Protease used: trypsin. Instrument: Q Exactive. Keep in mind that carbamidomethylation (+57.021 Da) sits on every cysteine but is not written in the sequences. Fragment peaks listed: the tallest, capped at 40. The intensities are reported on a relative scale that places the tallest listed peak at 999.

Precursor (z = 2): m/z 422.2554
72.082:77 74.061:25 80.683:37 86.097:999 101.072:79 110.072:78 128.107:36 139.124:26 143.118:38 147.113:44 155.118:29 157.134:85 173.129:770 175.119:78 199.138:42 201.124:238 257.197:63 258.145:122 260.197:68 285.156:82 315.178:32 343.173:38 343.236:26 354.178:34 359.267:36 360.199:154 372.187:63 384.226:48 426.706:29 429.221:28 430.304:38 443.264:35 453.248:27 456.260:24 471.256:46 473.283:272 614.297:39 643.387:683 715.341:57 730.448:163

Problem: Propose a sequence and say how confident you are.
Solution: TVGIIGAGR [secure]

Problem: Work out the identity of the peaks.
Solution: imm(V) at 72.082, a1 at 74.061, imm(L/I) at 86.097, a2 at 173.129, y1 at 175.119, b2 at 201.124, b3 at 258.145, y4-NH3 at 343.173, y4 at 360.199, y5-NH3 at 456.260, y5 at 473.283, y7 at 643.387

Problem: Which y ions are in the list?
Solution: y1, y4, y5 and y7.

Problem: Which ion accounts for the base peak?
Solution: Peak at m/z 86.097, assigned imm(L/I): the immonium ion of leucine or isoleucine.

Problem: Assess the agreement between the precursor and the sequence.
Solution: Taking 422.2560 as the calculated m/z, the error equals -1.4 ppm.